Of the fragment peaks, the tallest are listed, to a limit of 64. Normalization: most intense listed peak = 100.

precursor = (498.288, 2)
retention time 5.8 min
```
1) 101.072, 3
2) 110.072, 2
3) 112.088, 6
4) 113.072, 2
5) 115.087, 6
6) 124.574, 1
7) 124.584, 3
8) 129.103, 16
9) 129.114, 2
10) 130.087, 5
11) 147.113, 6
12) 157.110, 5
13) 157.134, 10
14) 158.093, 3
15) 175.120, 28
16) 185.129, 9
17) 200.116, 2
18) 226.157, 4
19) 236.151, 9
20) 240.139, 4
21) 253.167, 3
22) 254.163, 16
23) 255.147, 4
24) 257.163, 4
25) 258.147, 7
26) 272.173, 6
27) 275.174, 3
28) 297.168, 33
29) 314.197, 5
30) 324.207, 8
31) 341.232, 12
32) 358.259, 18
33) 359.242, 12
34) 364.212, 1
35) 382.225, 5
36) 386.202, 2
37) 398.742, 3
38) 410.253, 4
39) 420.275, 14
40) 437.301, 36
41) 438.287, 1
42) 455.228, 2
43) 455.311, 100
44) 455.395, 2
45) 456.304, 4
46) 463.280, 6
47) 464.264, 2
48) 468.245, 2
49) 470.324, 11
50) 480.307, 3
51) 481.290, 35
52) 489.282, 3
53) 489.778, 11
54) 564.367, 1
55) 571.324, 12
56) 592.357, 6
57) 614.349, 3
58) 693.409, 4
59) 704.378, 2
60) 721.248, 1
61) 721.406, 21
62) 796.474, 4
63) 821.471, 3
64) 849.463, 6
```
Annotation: b6 (721.41), b2 (254.16), y1-H2O (129.10), precursor-NH3++ (489.78), b2-H2O (236.15), y2-NH3 (258.15), b7 (849.46), immonium R-NH3 (112.09), y1 (147.11), b5 (592.36), b3 (382.23), y1-NH3 (130.09), a6 (693.41), y2-H2O (257.16), b4++ (240.14), y7-H2O (821.47), immonium Q (101.07), y2 (275.17), y5 (614.35), precursor-H2O++ (489.28), a1 (129.11), b6-NH3 (704.38), y3-H2O (386.20), b3-H2O (364.21), a5 (564.37)
Possible peptides:
  RPQPLEQK: confident
Theoretical neutral mass: 994.5560 Da
Share of listed intensity explained: 27%
Protein: Dihydroprymidine dehydrogenase domain II, 4Fe-4S cluster (DEACI_4127, A0A8S0WRH5)
Species: Acididesulfobacillus acetoxydans
Precursor neutral mass: 994.561 Da
Stretches of unproven order: R1-P2

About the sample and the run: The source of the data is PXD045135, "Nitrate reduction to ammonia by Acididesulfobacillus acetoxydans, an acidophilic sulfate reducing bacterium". Sample source (organism): Acididesulfobacillus acetoxydans. Sample details: strain: DSM 29876; material: cells; medium: anoxic basal medium with glycerol and yeast extract; time: mid-exponential phase; treatment: sulfate as electron acceptor (20 mM sulfate). Protein digestion was performed with trypsin. Setup: Orbitrap Exploris 480, HCD.